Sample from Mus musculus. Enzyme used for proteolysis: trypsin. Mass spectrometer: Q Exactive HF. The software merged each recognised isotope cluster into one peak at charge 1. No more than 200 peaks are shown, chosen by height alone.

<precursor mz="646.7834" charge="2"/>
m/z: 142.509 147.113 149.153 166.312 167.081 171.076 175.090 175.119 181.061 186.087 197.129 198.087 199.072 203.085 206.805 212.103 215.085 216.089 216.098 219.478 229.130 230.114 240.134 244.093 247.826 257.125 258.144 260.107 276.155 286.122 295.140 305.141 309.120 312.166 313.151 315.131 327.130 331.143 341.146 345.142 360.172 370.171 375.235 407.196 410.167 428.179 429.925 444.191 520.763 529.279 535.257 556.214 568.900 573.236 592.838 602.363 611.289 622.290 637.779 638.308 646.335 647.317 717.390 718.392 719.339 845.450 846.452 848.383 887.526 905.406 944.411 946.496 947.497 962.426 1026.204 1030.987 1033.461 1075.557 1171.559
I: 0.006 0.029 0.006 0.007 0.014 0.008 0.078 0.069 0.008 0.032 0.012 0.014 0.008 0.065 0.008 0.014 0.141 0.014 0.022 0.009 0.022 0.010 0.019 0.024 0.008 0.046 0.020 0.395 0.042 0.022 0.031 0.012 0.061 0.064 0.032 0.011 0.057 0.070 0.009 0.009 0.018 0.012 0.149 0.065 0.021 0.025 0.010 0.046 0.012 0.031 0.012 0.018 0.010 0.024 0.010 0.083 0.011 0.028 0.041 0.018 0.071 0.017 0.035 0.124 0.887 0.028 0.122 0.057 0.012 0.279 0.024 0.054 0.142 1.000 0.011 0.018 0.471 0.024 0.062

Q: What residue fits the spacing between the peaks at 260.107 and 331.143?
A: Taking the difference yields 71.036, in agreement with alanine (A), residue mass 71.037.

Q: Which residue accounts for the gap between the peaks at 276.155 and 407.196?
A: The gap amounts to 131.041; the matching residue is methionine (M) at residue mass 131.040.

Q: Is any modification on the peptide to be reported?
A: No.

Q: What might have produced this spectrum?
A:
1. GAMAGGEPSQMEK	high, 99%

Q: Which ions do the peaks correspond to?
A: y1 (147.113) | internal AM-CO (175.090) | internal AGG (186.087) | internal SQ-H2O (198.087) | internal AM (203.085) | internal SQ (216.098) | internal GGE (244.093) | y2-H2O (258.144) | b3 (260.107) | y2 (276.155) | internal PSQ-H2O (295.140) | internal PSQ (313.151) | internal AGGE (315.131) | b4 (331.143) | internal GGEP (341.146) | y6 2+ (360.172) | y3 (407.196) | internal PSQM (444.191) | y4 (535.257) | b7-H2O (556.214) | internal PSQME (573.236) | y5 (622.290) | precursor-H2O 2+ (637.779) | y6 (719.339) | y7 (848.383) | y8 (905.406) | y9-H2O (944.411) | y9 (962.426) | y10 (1033.461)

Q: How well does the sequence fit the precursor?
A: By calculation the m/z is 646.7841, which means an error of -1.1 ppm.

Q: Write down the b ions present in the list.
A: b3 and b4.

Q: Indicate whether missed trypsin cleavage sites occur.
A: It has none.